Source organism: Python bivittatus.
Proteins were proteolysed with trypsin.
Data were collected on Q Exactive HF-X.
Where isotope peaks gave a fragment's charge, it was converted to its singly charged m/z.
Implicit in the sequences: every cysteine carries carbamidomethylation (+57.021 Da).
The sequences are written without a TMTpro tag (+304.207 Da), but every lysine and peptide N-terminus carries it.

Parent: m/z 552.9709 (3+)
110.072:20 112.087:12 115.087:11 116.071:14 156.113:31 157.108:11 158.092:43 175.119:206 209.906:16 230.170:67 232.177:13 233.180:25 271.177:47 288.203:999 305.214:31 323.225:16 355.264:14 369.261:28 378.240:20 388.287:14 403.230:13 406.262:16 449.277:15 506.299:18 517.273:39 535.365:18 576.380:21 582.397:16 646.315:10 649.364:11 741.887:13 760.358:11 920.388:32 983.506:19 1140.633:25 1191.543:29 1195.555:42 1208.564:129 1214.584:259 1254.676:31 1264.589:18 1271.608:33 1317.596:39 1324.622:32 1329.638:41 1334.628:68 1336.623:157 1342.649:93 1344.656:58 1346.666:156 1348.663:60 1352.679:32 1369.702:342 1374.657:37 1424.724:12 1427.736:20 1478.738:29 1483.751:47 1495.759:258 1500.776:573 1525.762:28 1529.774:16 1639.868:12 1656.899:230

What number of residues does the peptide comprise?
8 residues in total.

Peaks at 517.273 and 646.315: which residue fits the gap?
Between the peaks lies a gap of 129.042, matching glutamate (E), for which the residue mass is 129.043.

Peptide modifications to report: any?
Negative.

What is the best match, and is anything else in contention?
  KCNENDIR (prob. 99%)

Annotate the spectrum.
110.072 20 unassigned
112.087 12 imm R-17
115.087 11 unassigned
116.071 14 unassigned
156.113 31 unassigned
157.108 11 y1-18
158.092 43 y1-17
175.119 206 y1
209.906 16 unassigned
230.170 67 unassigned
232.177 13 unassigned
233.180 25 unassigned
271.177 47 y2-17
288.203 999 y2
305.214 31 tag ion
323.225 16 unassigned
355.264 14 unassigned
369.261 28 b1^2
378.240 20 unassigned
388.287 14 unassigned
403.230 13 y3
406.262 16 unassigned
449.277 15 b2^2
506.299 18 b3^2
517.273 39 y4
535.365 18 unassigned
576.380 21 unassigned
582.397 16 unassigned
646.315 10 y5
649.364 11 unassigned
741.887 13 unassigned
760.358 11 y6
920.388 32 y7
983.506 19 unassigned
1140.633 25 b4
1191.543 29 unassigned
1195.555 42 unassigned
1208.564 129 unassigned
1214.584 259 unassigned
1254.676 31 b5
1264.589 18 unassigned
1271.608 33 unassigned
1317.596 39 unassigned
1324.622 32 unassigned
1329.638 41 unassigned
1334.628 68 unassigned
1336.623 157 unassigned
1342.649 93 unassigned
1344.656 58 unassigned
1346.666 156 unassigned
1348.663 60 unassigned
1352.679 32 b6-17
1369.702 342 b6
1374.657 37 unassigned
1424.724 12 unassigned
1427.736 20 unassigned
1478.738 29 unassigned
1483.751 47 unassigned
1495.759 258 unassigned
1500.776 573 unassigned
1525.762 28 unassigned
1529.774 16 unassigned
1639.868 12 unassigned
1656.899 230 parent

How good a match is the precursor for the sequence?
Theoretical m/z 552.9710; mass error -0.1 ppm.

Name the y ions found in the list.
y1, y2, y3, y4, y5, y6 and y7.

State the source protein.
CUGBP Elav-like family member 1 isoform X1 (CELF1, A0A9F5IVP1), residues 145 to 152; number of other genes with the same peptide: 1.

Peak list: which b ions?
b1, b2, b3, b4, b5 and b6.